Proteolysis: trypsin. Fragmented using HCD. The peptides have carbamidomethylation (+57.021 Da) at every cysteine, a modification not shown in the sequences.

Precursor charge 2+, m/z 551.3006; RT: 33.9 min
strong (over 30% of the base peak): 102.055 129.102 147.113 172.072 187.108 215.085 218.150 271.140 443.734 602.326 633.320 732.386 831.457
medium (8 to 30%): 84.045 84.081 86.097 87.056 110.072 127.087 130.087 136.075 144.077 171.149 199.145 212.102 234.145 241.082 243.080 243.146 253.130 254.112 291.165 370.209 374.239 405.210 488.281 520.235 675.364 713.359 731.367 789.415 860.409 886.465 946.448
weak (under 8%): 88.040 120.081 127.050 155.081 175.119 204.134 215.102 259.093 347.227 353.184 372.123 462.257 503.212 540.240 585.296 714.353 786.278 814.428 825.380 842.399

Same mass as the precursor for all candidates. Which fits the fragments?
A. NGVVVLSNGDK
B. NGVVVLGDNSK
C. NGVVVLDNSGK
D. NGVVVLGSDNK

C, namely NGVVVLDNSGK.

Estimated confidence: confident
Labelled peaks:
84.08,immonium K-NH3
86.10,immonium L/I
87.06,a1
88.04,immonium D
129.10,y1-H2O
130.09,y1-NH3
144.08,a2
147.11,y1
171.15,internal VV-CO
172.07,b2
187.11,y2-NH3
199.15,internal VV
204.13,y2
243.15,a3
253.13,b3-H2O
254.11,b3-NH3
271.14,b3
291.17,y3
353.18,b4-NH3
370.21,b4
405.21,y4
503.21,y5-NH3
520.24,y5
633.32,y6
732.39,y7
814.43,y8-NH3
831.46,y8